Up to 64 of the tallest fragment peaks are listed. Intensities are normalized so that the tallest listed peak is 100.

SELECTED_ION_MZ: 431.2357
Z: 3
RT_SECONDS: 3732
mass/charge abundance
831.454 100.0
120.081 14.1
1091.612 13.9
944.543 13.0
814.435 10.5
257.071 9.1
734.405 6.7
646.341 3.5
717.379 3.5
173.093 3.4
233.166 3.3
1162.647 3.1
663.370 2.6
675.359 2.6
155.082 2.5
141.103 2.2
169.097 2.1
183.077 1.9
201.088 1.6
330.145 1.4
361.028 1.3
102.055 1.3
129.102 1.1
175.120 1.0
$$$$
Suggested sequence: EAFLPAFQRGR, probability 0.99
PTMs: none
Formula: C59H90N18O15
Taxon: Homo sapiens
Stretches of unproven order: F7-G10
Interpreted peaks:
a1: 102.055
immonium F: 120.081
internal PA-CO: 141.103
internal PA: 169.097
a2: 173.093
y1: 175.120
b2-H2O: 183.077
b2: 201.088
b3-H2O: 330.145
y5-NH3: 646.341
y5: 663.370
y6-NH3: 717.379
y6: 734.405
y7-NH3: 814.435
y7: 831.454
y8: 944.543
y9: 1091.612
y10: 1162.647

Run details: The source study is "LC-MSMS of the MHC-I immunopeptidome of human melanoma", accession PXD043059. Species sampled: Homo sapiens. Conditions of this sample: extract: MHC class I immunoprecipitated peptides. The peptides were analyzed without enzymatic digestion. Mass spectrometer: orbitrap.